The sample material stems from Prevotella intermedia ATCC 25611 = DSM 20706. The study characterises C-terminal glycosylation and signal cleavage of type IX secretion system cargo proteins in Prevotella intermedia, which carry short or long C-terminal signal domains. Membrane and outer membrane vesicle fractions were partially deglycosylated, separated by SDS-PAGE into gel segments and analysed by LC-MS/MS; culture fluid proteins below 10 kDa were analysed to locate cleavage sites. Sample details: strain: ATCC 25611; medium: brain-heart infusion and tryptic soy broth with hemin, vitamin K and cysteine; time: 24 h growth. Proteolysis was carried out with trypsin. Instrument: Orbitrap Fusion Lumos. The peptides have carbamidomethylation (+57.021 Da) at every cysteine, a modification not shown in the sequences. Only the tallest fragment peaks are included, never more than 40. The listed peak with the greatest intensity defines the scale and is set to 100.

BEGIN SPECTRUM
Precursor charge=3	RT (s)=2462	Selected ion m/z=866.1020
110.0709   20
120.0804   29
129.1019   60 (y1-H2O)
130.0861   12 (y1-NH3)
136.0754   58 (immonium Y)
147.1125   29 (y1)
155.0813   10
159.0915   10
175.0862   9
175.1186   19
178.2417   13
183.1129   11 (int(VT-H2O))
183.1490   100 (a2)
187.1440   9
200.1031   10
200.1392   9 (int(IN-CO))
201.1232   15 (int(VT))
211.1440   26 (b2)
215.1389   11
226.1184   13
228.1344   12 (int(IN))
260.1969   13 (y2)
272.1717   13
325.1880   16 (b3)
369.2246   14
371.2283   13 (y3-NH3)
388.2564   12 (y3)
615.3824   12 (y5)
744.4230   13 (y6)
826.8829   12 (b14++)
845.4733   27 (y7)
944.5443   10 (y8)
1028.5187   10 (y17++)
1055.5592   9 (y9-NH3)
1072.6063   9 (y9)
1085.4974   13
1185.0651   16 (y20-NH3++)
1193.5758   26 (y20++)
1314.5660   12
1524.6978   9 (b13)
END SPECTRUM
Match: PINTDYREGVSYEQVTENLQIK [0.99]
Formula: C113H178N30O40
Precursor mass error: +1.0 ppm
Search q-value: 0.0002
Neutral mass: 2595.284 Da
Termini: one end was not made by the enzyme
Order taken from the database: P1-I2, T4-D5, Y6-E13, N18-L19